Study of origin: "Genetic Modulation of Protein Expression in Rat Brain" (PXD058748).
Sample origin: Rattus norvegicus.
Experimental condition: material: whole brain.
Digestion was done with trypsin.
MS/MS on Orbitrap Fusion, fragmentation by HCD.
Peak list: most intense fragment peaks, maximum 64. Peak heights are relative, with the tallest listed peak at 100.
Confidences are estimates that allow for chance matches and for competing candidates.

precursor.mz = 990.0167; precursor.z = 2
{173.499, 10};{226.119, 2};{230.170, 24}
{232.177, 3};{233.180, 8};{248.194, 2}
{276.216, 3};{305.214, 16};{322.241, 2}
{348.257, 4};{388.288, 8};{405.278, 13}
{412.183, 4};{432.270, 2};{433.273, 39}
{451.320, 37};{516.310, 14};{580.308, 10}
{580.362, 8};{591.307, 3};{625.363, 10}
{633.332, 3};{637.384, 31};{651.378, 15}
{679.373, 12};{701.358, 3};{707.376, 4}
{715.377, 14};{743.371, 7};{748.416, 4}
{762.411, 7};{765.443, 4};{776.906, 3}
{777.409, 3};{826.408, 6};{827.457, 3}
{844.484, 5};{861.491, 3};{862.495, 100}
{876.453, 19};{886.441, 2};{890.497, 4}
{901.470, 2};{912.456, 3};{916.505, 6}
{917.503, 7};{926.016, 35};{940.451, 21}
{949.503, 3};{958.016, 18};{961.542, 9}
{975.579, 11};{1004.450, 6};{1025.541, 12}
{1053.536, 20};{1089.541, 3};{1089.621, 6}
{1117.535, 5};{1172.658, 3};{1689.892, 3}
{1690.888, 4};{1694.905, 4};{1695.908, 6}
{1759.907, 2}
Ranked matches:
* (+304.21)-QM(+15.99)YM(+15.99)NLPQGEK(+304.21) - very high
Share of listed intensity explained: 63%; Bonds covered: 10 of 10; Order taken from the database: none
Annotation:
451.320,y1
580.362,y2
637.384,y3
765.443,y4
862.495,y5
975.579,y6
1089.621,y7
433.273,b1
580.308,b2
743.371,b3
1004.450,b5
1117.535,b6
748.416,y4-NH3
844.484,y5-H2O
1172.658,y8-CH4SO
516.310,b2-CH4SO
679.373,b3-CH4SO
826.408,b4-CH4SO
940.451,b5-CH4SO
1053.536,b6-CH4SO
405.278,a1
715.377,a3
1089.541,a6
958.016,prec-CH4SO++
226.119,int PQ
412.183,int PQGE
305.214,intact tag